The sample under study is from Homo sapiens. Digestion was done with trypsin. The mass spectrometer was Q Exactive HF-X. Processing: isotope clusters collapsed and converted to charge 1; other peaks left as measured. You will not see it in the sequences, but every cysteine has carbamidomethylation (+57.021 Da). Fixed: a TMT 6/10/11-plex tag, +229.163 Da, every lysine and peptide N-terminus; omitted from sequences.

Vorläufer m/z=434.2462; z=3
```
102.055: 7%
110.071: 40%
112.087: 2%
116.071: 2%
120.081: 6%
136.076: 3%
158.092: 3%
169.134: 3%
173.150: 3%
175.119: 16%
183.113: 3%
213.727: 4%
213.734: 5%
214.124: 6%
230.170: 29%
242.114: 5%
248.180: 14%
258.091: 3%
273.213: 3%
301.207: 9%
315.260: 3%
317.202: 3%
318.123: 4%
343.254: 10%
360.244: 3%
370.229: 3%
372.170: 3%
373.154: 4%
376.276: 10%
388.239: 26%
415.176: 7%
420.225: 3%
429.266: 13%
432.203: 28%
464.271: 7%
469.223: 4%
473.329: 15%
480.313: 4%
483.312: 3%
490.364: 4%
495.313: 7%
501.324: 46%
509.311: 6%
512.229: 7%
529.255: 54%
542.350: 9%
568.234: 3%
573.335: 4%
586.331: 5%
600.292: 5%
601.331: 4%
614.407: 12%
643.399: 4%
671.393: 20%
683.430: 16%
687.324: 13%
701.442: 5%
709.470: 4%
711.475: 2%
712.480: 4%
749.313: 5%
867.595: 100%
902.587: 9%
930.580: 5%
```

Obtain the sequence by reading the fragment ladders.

The precursor, m/z 434.2462 with charge state 3+, has neutral mass 1299.717 Da.

Take water plus a proton (19.018) as the start and read the y series from the C-terminus:
y1 175.119: +156.101 = R
y3 432.203: +257.084 = a gap that could be C(+57.02) + P, or E + Q
y4 529.255: +97.052 = P
y5 600.292: +71.037 = A
y6 687.324: +87.032 = S
MH+ exceeds the last y ion by 613.40, corresponding to a stretch that the mass alone does not identify

b series, reading in from the N-terminus, initial value a proton (1.007):
b1 301.207: +300.200 = A with the terminal +229.16
b2 388.239: +87.032 = S
b3 501.324: +113.085 = L/I
b4 614.407: +113.083 = L/I
b5 701.442: +87.035 = S

So far the sequence reads ASLLSAP[257.084 Da]R, with masses in place of the unread parts. L = Leu or Ile.

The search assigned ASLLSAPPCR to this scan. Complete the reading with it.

257.084 Da is PC[Carbamidomethyl], whose residues add up to 257.083.
Calculated mass 1299.717 Da; observed 1299.717 Da.

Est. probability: 99%
Ion assignments: 529.26 [y4]; 501.32 [b3]; 230.17 [tag ion]; 432.20 [y3]; 388.24 [b2]; 683.43 [b5-H2O]; 175.12 [y1]; 473.33 [a3]; 687.32 [y6]; 614.41 [b4]; 301.21 [b1]; 415.18 [y3-NH3]; 512.23 [y4-NH3]; 600.29 [y5]; 701.44 [b5]; 318.12 [y2-NH3]; 360.24 [a2]; 483.31 [b3-H2O]; 258.09 [int PC]; 370.23 [b2-H2O]; 273.21 [a1]; 158.09 [y1-NH3]; 112.09 [immonium R-NH3]